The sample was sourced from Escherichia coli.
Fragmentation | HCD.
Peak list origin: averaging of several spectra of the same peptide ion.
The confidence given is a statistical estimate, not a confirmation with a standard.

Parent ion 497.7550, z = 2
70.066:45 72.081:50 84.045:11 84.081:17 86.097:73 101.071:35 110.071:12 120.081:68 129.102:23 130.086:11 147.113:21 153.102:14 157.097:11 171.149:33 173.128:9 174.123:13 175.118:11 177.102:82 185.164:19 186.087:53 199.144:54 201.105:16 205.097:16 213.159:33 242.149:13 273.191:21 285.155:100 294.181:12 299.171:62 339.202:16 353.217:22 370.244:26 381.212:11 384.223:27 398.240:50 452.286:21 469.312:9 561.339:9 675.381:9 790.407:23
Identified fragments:
- Imm-P, 70.07
- Imm-K-NH3, 84.08
- Imm-L/I, 86.10
- Imm-F, 120.08
- y1-H2O, 129.10
- y1-NH3, 130.09
- y1, 147.11
- a2, 177.10
- b2, 205.10
- y2, 294.18
- y5, 561.34
- y6, 675.38
- y7, 790.41
Peptide call: GFDNGPLFK - 90%
Calculated mass: 993.4920 Da | Matched intensity: 35% | Stretches of unproven order: G1-F2, G5-L7